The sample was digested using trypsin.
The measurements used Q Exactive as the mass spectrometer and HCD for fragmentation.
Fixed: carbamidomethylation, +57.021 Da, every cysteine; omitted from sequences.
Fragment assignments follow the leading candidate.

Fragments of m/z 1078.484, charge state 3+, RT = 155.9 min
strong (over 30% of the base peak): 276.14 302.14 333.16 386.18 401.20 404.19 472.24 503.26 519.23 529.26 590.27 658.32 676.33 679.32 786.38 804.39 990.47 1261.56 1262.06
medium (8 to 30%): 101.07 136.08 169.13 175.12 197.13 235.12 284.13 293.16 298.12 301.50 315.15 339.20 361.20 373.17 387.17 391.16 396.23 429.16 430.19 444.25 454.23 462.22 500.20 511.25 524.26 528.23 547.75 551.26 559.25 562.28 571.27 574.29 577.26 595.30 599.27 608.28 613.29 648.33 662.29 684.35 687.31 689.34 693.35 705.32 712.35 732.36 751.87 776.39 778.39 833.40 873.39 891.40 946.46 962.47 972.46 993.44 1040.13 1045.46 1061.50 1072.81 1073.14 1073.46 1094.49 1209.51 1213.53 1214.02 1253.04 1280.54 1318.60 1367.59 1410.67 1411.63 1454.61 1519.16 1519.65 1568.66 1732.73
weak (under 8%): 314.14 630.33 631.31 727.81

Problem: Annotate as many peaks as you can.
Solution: 1262.06 y20²⁺ isotope, 1261.56 y20²⁺, 1519.65 y25²⁺ isotope, 1073.14 precursor-NH3³⁺ isotope, 1045.46 y26³⁺, 712.35 b7, 595.30 y4, 1280.54 y10, 1568.66 y13, 1209.51 y9, 524.26 y3, 833.40 y6, 1094.49 y8, 169.13 a2, 732.36 y5, 1367.59 y11, 1454.61 y12, 175.12 y1, 599.27 b6, 547.75 y8²⁺, 101.07 immonium Q, 993.44 y7, 946.46 b9, 684.35 a7, 1072.81 precursor-NH3³⁺, 1253.04 y20-NH3²⁺, 197.13 b2, 136.08 immonium Y, 1519.16 y25²⁺, 751.87 b13²⁺, 361.20 y2, 571.27 a6, 528.23 b5, 727.81 y12²⁺

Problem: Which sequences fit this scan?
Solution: VPSEDALPHWLEQYNSSADTCTHAYWR, 0.99